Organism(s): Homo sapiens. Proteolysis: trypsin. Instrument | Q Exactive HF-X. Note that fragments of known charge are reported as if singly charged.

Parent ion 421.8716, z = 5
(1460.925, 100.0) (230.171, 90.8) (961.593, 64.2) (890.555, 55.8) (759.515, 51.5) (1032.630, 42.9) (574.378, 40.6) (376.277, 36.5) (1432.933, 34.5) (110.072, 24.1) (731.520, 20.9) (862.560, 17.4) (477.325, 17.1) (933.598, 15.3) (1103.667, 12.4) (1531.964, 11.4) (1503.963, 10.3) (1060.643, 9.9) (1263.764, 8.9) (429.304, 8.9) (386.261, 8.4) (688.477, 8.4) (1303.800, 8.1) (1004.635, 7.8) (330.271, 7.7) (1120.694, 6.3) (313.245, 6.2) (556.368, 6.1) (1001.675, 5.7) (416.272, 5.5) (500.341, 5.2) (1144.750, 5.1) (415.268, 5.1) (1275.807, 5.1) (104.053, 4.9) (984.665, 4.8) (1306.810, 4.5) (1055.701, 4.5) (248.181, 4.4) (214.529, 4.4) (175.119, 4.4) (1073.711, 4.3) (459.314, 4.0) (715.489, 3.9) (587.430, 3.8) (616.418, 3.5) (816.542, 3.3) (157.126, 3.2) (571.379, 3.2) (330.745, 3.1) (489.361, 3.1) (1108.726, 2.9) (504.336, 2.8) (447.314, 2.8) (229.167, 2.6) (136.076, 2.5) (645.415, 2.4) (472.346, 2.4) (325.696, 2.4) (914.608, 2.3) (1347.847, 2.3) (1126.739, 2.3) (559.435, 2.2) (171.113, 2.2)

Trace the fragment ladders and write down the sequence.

The precursor's neutral mass is 2104.322 Da, given m/z 421.8716 and charge 5+.

We read the y series from the C-terminus, starting from water plus a proton (19.018):
y1 376.277: +357.259 = K(+229.16)
y2 477.325: +101.048 = T
y3 574.378: +97.053 = P
y4 645.415: +71.037 = A
y6 1073.711: +428.296 = maybe A + K(+229.16); order not shown
y7 1144.750: +71.039 = A
Step from the final y ion to the whole peptide (MH+): 960.58 = residues left unassigned

Beginning at a proton (1.007), read the b ions from the N-terminus:
b1 587.430: +586.423 = K(+229.16) with the terminal +229.16
b2 688.477: +101.047 = T
b3 759.515: +71.038 = A
b4 890.555: +131.040 = M
b5 961.593: +71.038 = A
b6 1032.630: +71.037 = A
b7 1103.667: +71.037 = A
b8 1460.925: +357.258 = K(+229.16)
b9 1531.964: +71.039 = A
Last b -> MH+ - H2O (whole peptide): 555.35 = residues left unassigned

Result: (+229.16)-K(+229.16)TAMAAAK(+229.16)APTK(+229.16), 2104.321 Da (calculated).

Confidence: 0.99
Fragment assignments: 376.277 (y(1)), 477.325 (y(2)), 574.378 (y(3)), 645.415 (y(4)), 1073.711 (y(6)), 1144.750 (y(7)), 587.430 (b(1)), 688.477 (b(2)), 759.515 (b(3)), 890.555 (b(4)), 961.593 (b(5)), 1032.630 (b(6)), 1103.667 (b(7)), 1460.925 (b(8)), 1531.964 (b(9)), 459.314 (y(2)-H2O), 556.368 (y(3)-H2O), 984.665 (y(5)-H2O), 1055.701 (y(6)-H2O), 1126.739 (y(7)-H2O), 559.435 (a(1)), 731.520 (a(3)), 862.560 (a(4)), 933.598 (a(5)), 1004.635 (a(6)), 1432.933 (a(8)), 1503.963 (a(9)), 429.304 (AK(+229.16) internal), 500.341 (AAK(+229.16) internal), 571.379 (AAAK(+229.16) internal), 104.053 (Imm-M), 230.171 (whole tag)